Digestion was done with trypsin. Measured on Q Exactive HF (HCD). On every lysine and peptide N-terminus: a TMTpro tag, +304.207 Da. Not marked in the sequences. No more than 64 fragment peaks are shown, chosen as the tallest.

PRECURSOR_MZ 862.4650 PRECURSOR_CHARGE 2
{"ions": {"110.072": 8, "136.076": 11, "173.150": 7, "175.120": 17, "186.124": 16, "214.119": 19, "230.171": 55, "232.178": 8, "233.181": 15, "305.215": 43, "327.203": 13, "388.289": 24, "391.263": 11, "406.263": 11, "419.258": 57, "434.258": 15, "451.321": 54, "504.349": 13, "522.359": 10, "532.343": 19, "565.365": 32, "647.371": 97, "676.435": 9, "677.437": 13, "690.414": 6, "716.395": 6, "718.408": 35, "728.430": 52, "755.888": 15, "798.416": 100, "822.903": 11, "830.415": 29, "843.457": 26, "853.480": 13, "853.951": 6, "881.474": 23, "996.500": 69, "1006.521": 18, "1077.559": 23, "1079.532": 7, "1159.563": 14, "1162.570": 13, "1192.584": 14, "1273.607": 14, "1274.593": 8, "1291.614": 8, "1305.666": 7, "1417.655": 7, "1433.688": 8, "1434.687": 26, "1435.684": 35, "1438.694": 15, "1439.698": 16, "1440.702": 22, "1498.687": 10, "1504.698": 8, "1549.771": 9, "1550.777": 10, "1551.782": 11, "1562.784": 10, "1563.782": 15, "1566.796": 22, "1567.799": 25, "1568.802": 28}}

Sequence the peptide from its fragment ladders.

The precursor at m/z 862.4650 with charge 2+ has a neutral mass of 1722.915 Da.

The y ladder begins at 19.018 (water plus a proton) and is read from the C-terminus:
y1 451.321: +432.303 = K(+304.21)
y2 565.365: +114.044 = N
y3 728.430: +163.065 = Y
y4 843.457: +115.027 = D
y5 1006.521: +163.064 = Y
y6 1077.559: +71.038 = A
y7 1192.584: +115.025 = D
y8 1305.666: +113.082 = L/I
Step from the final y ion to the whole peptide (MH+): 418.26 = N with the terminal +304.21

b series from the N-terminal end, starting value H+ (1.007):
b1 419.258: +418.251 = N with the terminal +304.21
b2 532.343: +113.085 = L/I
b3 647.371: +115.028 = D
b4 718.408: +71.037 = A
b5 881.474: +163.066 = Y
b6 996.500: +115.026 = D
b7 1159.563: +163.063 = Y
b8 1273.607: +114.044 = N
Taking water and the last b ion from MH+ leaves 432.31 = K(+304.21)

The peptide in the match is NLDAYDYNK, at 1722.907 Da by calculation. Telling L from I takes more than these masses.

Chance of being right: 99%
Interpreted peaks: 451.321 = y1 +K, 565.365 = y2 +N, 728.430 = y3 +Y, 843.457 = y4 +D, 1006.521 = y5 +Y, 1077.559 = y6 +A, 1192.584 = y7 +D, 1305.666 = y8 +L, 419.258 = b1 +N, 532.343 = b2 +L, 647.371 = b3 +D, 718.408 = b4 +A, 881.474 = b5 +Y, 996.500 = b6 +D, 1159.563 = b7 +Y, 1273.607 = b8 +N, 391.263 = a1, 504.349 = a2, 690.414 = a4, 853.480 = a5, 853.951 = p-NH3++, 136.076 = immonium Y, 305.215 = cleaved tag